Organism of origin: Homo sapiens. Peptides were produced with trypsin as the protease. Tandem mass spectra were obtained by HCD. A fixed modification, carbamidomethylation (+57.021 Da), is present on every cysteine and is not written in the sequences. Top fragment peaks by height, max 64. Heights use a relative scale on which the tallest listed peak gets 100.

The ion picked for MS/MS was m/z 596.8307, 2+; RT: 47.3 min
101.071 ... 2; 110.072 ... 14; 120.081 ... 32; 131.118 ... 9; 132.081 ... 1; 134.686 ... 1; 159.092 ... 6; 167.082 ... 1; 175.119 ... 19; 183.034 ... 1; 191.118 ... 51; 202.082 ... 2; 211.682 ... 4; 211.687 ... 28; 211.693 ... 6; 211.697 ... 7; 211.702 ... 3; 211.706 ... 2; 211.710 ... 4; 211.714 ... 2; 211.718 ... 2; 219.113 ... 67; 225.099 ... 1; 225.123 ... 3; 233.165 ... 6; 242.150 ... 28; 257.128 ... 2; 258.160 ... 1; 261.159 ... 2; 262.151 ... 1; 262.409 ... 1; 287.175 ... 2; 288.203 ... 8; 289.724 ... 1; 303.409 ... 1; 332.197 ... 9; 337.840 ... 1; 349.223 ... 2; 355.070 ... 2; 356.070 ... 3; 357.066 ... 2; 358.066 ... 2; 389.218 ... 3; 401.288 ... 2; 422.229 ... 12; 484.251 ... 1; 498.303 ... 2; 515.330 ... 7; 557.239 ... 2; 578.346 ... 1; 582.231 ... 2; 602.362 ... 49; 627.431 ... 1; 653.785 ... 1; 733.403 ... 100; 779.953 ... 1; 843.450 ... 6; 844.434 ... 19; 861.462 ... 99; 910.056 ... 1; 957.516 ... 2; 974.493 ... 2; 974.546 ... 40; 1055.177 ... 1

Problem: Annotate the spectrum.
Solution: y1 +R (175.119), y2 +I (288.203), y3 +L (401.288), y4 +N (515.330), y5 +S (602.362), y6 +M (733.403), y7 +Q (861.462), y8 +I (974.546), b2 +AF (219.113), b3 +I (332.197), y4-NH3 (498.303), y7-H2O (843.450), y7-NH3 (844.434), y7-H2O²⁺ (422.229), y8-NH3 (957.516), a2 (191.118), int. SN (202.082), int. FI-CO (233.165), int. IQ (242.150), int. FI (261.159), int. FIQ (389.218), immonium Q (101.071), immonium F (120.081)

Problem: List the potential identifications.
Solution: AFIQMSNLIR
Estimated confidence: 0.99

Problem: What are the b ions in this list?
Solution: b2 and b3.